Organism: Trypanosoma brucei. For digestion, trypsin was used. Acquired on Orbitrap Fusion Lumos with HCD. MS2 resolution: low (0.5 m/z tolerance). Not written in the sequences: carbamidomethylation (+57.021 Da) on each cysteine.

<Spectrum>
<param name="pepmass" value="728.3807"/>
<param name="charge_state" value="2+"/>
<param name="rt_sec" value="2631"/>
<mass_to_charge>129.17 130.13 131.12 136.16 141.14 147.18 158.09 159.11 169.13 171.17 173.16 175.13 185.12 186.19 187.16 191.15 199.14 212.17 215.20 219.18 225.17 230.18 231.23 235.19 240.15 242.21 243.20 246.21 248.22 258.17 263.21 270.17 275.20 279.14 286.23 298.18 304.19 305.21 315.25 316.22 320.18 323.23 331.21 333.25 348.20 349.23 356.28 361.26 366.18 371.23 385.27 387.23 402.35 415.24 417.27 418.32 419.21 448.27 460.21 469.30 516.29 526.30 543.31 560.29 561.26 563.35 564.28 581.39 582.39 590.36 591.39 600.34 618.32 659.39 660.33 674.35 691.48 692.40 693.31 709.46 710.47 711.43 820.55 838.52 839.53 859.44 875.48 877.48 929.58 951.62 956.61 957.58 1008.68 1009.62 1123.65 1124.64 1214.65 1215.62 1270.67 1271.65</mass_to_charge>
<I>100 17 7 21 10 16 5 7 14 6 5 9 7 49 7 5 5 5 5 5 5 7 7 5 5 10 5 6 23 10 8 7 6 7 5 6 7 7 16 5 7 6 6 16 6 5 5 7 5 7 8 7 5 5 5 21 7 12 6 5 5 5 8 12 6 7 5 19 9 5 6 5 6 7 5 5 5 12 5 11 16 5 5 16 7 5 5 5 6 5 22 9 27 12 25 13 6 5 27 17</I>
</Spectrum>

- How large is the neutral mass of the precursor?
  1454.747 Da, calculated as (m/z − 1.00728) × 2.

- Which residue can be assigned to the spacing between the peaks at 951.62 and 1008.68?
  The spacing of 57.06 matches glycine (G), whose residue mass is 57.02.

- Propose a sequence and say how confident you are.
  GKFDGLEQYGLTK
ID confidence: 99%
Next best: none

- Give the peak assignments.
  y1-H2O 129.17, Imm-Y 136.16, y1 147.18, a2 158.09, b2-NH3 169.13, b2 186.19, y2-H2O 230.18, y2 248.22, a3 305.21, b3-H2O 315.25, b3 333.25, y3 361.26, y4 418.32, y4 M+1 419.21, b4 448.27, y5-H2O 563.35, y5 581.39, y5 M+1 582.39, a6 590.36, b6-H2O 600.34, b6 618.32, y6-H2O 691.48, y6-NH3 692.40, y6-NH3 M+1 693.31, y6 709.46, y7-H2O 820.55, y7 838.52, y7 M+1 839.53, b8 875.48, y8 951.62, y9 1008.68, y9 M+1 1009.62, y10 1123.65, y10 M+1 1124.64, y11 1270.67, y11 M+1 1271.65

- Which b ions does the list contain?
  b2, b3, b4, b6 and b8.

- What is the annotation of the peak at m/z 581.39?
  For m/z 581.39, the assignment is y5: the last 5 residues (YGLTK), charge 1+.

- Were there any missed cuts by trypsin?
  missed=1; after K2.

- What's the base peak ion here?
  The peak at m/z 129.17 is assigned to y1-H2O, which represents the last residue (K), charge 1+ after loss of water.